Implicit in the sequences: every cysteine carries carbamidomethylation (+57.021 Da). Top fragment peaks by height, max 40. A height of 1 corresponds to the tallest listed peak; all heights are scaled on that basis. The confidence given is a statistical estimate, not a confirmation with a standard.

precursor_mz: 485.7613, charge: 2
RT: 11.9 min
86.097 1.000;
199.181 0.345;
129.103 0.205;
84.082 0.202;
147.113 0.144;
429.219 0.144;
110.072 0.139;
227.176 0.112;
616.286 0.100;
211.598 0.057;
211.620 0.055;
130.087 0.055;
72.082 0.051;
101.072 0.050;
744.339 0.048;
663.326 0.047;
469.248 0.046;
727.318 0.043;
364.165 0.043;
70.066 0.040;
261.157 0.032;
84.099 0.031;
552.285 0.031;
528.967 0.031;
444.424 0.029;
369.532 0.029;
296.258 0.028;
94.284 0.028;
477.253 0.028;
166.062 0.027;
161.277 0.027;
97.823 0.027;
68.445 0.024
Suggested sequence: ILQM[+15.9949]HANK
Confidence: 99%
Elemental formula: C41H71N13O12S | Mass error: +1.5 ppm | Intensity explained: 84% | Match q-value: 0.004 | Precursor neutral mass: 969.508 Da | Residues whose order the peaks leave open: H5-A6
Peaks accounted for: 147.113 is y1 +K, 261.157 is y2 +N, 469.248 is y4 +HA, 616.286 is y5 +M[+15.9949], 744.339 is y6 +Q, 429.219 is y7++ +L, 227.176 is b2 +IL, 129.103 is y1-H2O, 130.087 is y1-NH3, 552.285 is y5-CH4SO, 727.318 is y6-NH3, 364.165 is y6-NH3++, 199.181 is a2, 477.253 is precursor-NH3++, 84.082 is K-NH3 immonium, 86.097 is L/I immonium, 101.072 is Q immonium, 110.072 is H immonium

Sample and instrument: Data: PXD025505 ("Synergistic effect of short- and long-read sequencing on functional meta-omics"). The enzyme used for digestion was trypsin. The data come from Q Exactive HF.